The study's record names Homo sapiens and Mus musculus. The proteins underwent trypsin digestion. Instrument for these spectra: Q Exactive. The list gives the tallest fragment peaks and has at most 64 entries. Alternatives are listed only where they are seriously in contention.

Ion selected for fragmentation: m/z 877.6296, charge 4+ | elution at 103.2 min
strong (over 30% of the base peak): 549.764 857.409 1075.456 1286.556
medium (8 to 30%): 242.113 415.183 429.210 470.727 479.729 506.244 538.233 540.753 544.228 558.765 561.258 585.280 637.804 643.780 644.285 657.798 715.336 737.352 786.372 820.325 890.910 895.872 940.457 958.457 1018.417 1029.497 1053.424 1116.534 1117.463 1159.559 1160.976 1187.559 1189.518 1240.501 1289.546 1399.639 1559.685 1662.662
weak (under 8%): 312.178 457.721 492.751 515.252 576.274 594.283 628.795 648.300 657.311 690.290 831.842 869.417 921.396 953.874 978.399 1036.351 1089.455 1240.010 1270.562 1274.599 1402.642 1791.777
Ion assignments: y2 = 312.178; y3 = 415.183; y4 = 544.228; y6 = 820.325; y7 = 921.396; y8 = 978.399; y9 = 1075.456; y9^2+ = 538.233; y10 = 1189.518; y11 = 1286.556; y11^2+ = 643.780; y12 = 1399.639; y14 = 1559.685; y15 = 1662.662; y15^2+ = 831.842; y17^2+ = 895.872; y20^2+ = 1053.424; y22^2+ = 1117.463; y23^2+ = 1160.976; y25^2+ = 1240.010; b5 = 561.258; b7 = 715.336; b8 = 786.372; b9 = 857.409; b9^2+ = 429.210; b10 = 958.457; b10^2+ = 479.729; b11 = 1029.497; b11^2+ = 515.252; b12 = 1116.534; b12^2+ = 558.765; b13 = 1187.559; b13^2+ = 594.283; b14 = 1274.599; b14^2+ = 637.804; b16 = 1402.642; b17^2+ = 737.352; b10-H2O = 940.457; b10-H2O^2+ = 470.727; b11-H2O^2+ = 506.244; b12-H2O^2+ = 549.764; b13-H2O^2+ = 585.280; b14-H2O^2+ = 628.795; b15-H2O^2+ = 657.311; b15-NH3^2+ = 657.798; y11^2+ M+1 = 644.285
Ranked matches:
1. SSERTPGAATASASGAAEDGACGCLPNPGTFEECHR | 0.99
Modified residues: none
Elemental formula: C140H219N45O55S3
Calculated monoisotopic mass: 3506.4885 Da
Precursor mass error: +0.2 ppm
Matched intensity: 84%
Backbone bonds with an ion: 24 of 35
Protein match: Mitochondrial import receptor subunit TOM40 homolog (TOMM40, O96008)
Position in protein: 53-88